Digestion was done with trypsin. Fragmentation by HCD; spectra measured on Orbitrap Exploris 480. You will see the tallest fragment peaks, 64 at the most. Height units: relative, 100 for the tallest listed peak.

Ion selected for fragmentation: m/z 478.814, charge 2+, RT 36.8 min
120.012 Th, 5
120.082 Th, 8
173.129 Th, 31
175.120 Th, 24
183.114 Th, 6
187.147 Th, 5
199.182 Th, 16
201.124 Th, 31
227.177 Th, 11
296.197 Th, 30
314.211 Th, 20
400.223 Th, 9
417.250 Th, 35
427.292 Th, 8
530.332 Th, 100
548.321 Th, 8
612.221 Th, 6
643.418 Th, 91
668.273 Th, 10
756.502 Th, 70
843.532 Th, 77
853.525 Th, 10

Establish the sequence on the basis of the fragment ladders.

The precursor sits at m/z 478.814 with charge 2+, so the neutral mass is 955.613 Da.

Series: y; read from: C-terminus; start: water plus a proton (19.018):
y1 175.120: +156.102 = R
y3 417.250: +242.130 = maybe E + L/I, or K + N; order not shown
y4 530.332: +113.082 = L/I
y5 643.418: +113.086 = L/I
y6 756.502: +113.084 = L/I
y7 843.532: +87.030 = S
Difference between MH+ and the last y ion: 113.09 = L/I

b series, N-terminal end first, starting from the mass of a proton (1.007):
b2 201.124: +200.117 = maybe L/I + S, or T + V; order not shown
b3 314.211: +113.087 = L/I
b4 427.292: +113.081 = L/I

Sequence with mass gaps: LSLLL{242.130}R. Leu and Ile weigh the same, so both are written L.

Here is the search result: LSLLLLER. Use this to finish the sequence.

- LE: calculated 242.127, observed 242.130
Whole peptide: calculated 955.607 Da, measured 955.613.

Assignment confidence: 0.99
Assignments: 175.120 y1; 417.250 y3; 530.332 y4; 643.418 y5; 756.502 y6; 843.532 y7; 201.124 b2; 314.211 b3; 427.292 b4; 400.223 y3-NH3; 183.114 b2-H2O; 296.197 b3-H2O; 173.129 a2; 199.182 internal-LL-CO; 227.177 internal-LL